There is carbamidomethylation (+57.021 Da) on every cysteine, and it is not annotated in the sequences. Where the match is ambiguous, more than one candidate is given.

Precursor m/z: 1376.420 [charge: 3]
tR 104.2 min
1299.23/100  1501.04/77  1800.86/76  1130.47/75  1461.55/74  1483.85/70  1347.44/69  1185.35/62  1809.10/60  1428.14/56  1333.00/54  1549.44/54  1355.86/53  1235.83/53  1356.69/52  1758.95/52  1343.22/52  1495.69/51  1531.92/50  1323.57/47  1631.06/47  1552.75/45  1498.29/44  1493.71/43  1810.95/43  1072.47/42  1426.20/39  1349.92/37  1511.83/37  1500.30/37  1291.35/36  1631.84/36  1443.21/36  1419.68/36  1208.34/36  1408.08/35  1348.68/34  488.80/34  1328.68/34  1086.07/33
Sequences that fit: {"[Gln->pyro-Glu]-QLSLSPEEYVFAALNLYTDIINIFLYILTIIGRAKE": "60%"}
Precursor neutral mass: 4126.238 Da
Assignments: {"y_20^2": 1185.35, "y_22^2": 1299.23, "b_25^2 or y_25^2": 1426.20, "y_26^2": 1500.30, "b_14": 1531.92, "y_27^2": 1549.44, "y_28^2": 1631.06, "b_16": 1758.95}

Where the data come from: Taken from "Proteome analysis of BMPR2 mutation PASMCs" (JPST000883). The sample derives from Mus musculus. Experimental condition: material: pulmonary artery smooth muscle cells; treatment: hypoxia. Proteolysis was carried out with trypsin. Data were collected on Orbitrap Fusion ETD. The fragment scans are low resolution (about ±0.5 m/z).